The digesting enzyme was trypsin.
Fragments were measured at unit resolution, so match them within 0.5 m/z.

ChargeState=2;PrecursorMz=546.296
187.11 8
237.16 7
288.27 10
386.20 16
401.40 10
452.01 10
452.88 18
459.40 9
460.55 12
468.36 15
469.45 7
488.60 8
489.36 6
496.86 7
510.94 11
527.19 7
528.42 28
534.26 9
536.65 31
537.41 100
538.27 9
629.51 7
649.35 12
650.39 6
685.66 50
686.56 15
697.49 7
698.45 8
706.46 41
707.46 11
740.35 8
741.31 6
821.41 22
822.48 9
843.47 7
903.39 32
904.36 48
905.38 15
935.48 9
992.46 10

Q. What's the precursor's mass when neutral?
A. Computed: 1090.577 Da. Method: (m/z − 1.00728) × 2.

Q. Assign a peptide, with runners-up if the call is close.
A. VGNDGTFLIR - secure, 99%

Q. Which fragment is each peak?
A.
mz,ion
288.27,y2
386.20,b4
401.40,y3
468.36,y8 2+
496.86,y9 2+
527.19,b6-NH3
537.41,parent-H2O 2+
649.35,y5
650.39,y5 13C
706.46,y6
707.46,y6 13C
821.41,y7
822.48,y7 13C
935.48,y8
992.46,y9